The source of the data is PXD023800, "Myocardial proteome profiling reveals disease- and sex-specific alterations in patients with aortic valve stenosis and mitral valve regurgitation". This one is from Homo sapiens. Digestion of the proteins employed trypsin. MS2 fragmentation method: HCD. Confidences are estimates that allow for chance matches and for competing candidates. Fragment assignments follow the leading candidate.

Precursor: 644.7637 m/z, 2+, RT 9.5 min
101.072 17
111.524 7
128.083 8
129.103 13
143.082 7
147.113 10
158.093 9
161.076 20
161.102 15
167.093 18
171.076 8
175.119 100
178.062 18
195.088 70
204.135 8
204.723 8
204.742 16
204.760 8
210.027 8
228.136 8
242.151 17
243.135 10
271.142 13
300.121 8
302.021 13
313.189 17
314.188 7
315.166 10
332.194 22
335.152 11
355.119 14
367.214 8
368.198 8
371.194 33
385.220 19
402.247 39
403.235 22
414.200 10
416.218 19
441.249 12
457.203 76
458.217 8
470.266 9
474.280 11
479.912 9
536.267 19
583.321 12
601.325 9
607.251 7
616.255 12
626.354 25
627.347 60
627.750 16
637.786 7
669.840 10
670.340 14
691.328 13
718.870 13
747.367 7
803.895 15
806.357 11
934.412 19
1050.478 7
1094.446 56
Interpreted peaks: y1+ +R (175.119); y2+ +C(+57.02) (335.152); y5+ +INE (691.328); y6+ +D (806.357); y7+ +Q (934.412); y8+ +C(+57.02) (1094.446); y9++ +H (616.255); b2+ +GH (195.088); b3+ +C(+57.02) (355.119); y1-NH3+ (158.093); y9-H2O++ (607.251); a2+ (167.093); immonium Q (101.072)
Potential peptides:
1. GHC(+57.02)QDINEC(+57.02)R (0.99)
Calculated monoisotopic mass: 1287.5085 Da
Precursor mass error: +3.4 ppm
Backbone bonds with an ion: 7 of 9
From protein: Latent-transforming growth factor beta-binding protein 2 (LTBP2, Q14767)
Position in protein: 966-975
Taxon: Homo sapiens
Observed mass: 1287.513 Da
Stretches of unproven order: I6-E8